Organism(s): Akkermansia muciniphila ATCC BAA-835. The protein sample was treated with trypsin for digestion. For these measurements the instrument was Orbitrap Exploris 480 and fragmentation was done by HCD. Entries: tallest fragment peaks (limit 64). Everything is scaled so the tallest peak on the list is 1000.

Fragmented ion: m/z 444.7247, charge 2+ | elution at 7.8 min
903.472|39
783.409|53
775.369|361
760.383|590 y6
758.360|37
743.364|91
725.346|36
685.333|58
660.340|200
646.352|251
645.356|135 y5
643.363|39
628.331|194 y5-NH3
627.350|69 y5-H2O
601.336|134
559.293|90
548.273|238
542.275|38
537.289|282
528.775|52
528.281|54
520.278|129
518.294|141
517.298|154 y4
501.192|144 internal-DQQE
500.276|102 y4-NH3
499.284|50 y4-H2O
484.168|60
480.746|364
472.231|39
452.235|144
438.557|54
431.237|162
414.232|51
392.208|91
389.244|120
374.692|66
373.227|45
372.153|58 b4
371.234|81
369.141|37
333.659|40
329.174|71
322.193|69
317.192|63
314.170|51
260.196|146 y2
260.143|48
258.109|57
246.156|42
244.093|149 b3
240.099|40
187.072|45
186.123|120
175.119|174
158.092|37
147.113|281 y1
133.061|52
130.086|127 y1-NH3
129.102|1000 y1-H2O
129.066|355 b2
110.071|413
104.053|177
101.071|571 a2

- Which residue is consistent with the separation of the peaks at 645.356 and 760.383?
  Here the gap is 115.027, a match for aspartate (D) with its residue mass of 115.027.

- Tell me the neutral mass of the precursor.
  Taking the proton mass 1.00728 off the m/z and then multiplying by 2 gives 887.435 Da.

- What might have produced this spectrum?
  GADQQEIK
Conf.: almost certain
Probably mixed in: MKIGKDTQNAAR/3 at m/z 444.91, with y1 175.119, y2 246.156, b2 260.143, y3 317.192, b3 373.227, y4 431.237, y5 559.293, y6 660.340, y7 775.369